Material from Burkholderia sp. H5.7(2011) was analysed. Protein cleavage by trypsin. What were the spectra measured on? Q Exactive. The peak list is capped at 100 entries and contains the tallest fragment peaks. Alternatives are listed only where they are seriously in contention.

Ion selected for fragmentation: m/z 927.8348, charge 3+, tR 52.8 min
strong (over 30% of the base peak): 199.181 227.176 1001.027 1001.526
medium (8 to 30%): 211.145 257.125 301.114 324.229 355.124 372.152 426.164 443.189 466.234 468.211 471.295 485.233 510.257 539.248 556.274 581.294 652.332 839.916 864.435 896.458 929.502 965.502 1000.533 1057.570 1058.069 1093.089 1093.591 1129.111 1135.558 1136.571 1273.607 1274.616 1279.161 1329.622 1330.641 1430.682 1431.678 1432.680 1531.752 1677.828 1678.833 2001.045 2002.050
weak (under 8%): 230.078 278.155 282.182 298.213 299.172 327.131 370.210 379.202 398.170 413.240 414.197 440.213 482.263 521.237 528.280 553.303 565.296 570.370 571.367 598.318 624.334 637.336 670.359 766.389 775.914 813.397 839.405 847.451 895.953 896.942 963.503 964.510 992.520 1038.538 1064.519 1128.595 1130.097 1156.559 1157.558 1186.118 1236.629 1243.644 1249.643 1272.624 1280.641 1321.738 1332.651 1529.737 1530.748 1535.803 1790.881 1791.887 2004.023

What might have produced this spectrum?
1) LIADNAALPIIFVTGHGDVPMAVSTMK, probability 0.99

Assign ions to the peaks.
y2 +MK 278.155, y3 +T 379.202, y4 +S 466.234, y5 +V 565.296, y8 +PMA 864.435, y9 +V 963.503, y9++ 482.263, y11 +GD 1135.558, y12 +H 1272.624, y13 +G 1329.622, y14 +T 1430.682, y15 +V 1529.737, y19++ 1000.533, b2 +LI 227.176, b3 +A 298.213, b4 +D 413.240, b6 +NA 598.318, b5-NH3 510.257, b6-NH3 581.294, b7-NH3 652.332, b25-H2O++ 1243.644, a2 199.181, int. NAA 257.125, int. ALP 282.182, int. ADN 301.114, int. LPI 324.229, int. NAAL 370.210, int. ADNA 372.152, int. IADN 414.197, int. PIIF 471.295, int. PIIFV 570.370